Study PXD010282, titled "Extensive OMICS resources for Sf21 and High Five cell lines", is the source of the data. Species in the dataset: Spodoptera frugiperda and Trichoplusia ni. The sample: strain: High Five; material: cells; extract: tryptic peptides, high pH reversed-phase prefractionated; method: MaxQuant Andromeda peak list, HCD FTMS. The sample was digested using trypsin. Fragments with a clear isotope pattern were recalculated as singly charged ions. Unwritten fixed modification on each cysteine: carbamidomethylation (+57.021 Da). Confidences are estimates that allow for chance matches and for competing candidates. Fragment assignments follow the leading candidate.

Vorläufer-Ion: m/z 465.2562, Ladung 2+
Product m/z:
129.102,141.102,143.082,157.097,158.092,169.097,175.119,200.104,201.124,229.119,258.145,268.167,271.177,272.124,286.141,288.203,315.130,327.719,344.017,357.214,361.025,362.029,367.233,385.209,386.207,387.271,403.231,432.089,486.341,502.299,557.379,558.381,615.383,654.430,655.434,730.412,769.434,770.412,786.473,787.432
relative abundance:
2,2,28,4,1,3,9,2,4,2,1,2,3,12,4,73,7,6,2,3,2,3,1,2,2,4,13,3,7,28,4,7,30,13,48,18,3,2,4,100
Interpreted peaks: 175.119 -> y1 +R, 288.203 -> y2 +I, 403.231 -> y3 +D, 502.299 -> y4 +V, 615.383 -> y5 +I, 730.412 -> y6 +D, 787.432 -> y7 +G, 143.082 -> b1 +(+43.01)-V, 200.104 -> b2 +G, 315.130 -> b3 +D, 158.092 -> y1-NH3, 271.177 -> y2-NH3, 386.207 -> y3-NH3, 770.412 -> y7-NH3, 201.124 -> internal DI-CO, 229.119 -> internal DI, 286.141 -> internal GDI, 385.209 -> internal GDIV
Ranked matches:
* (+43.01)-VGDIVDIR: 0.85
* another sequence or form: 0.15
PTMs: carbamylation on the N-terminus
Matched intensity: 71%
Bonds covered: 7 of 7
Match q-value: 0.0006
Order taken from the database: none